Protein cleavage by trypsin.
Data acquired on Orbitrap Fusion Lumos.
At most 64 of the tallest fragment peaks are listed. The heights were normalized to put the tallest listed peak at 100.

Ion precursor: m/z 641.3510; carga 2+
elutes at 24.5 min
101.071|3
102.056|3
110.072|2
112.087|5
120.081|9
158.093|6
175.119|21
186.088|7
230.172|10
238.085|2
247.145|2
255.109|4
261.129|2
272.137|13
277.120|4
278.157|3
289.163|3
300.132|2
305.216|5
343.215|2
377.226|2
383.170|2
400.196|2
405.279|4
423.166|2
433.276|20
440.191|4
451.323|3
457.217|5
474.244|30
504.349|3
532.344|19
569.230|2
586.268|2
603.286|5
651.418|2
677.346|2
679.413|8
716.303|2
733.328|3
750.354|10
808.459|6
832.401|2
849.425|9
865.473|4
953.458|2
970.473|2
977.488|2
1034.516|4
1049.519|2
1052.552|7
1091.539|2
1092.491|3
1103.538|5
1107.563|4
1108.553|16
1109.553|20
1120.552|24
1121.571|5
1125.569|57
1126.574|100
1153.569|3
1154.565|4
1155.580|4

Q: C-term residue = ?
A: It is arginine (R).

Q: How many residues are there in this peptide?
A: Peptide length = 8 residues.

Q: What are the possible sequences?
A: (+304.21)-QVFEGQNR
Confidence: 0.99

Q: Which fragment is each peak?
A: y(1) (175.119) | y(2) (289.163) | y(4) (474.244) | y(5) (603.286) | y(6) (750.354) | y(7) (849.425) | b(1) (433.276) | b(2) (532.344) | b(3) (679.413) | b(4) (808.459) | b(5) (865.473) | y(1)-NH3 (158.093) | y(2)-NH3 (272.137) | y(3)-NH3 (400.196) | y(4)-NH3 (457.217) | y(6)-NH3 (733.328) | y(7)-NH3 (832.401) | a(1) (405.279) | a(2) (504.349) | a(3) (651.418) | internal GQN (300.132) | Imm-Q (101.071) | Imm-E (102.056) | Imm-R-NH3 (112.087) | Imm-F (120.081) | whole tag (305.216)

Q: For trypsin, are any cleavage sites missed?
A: No.

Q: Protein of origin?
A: Protein ERGIC-53 (Lman1, Q9D0F3), residues 341 to 348.

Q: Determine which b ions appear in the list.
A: b1, b2, b3, b4 and b5.

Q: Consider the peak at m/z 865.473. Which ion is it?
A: It is b(5) at m/z 865.473: the first 5 residues (QVFEG), charge 1+.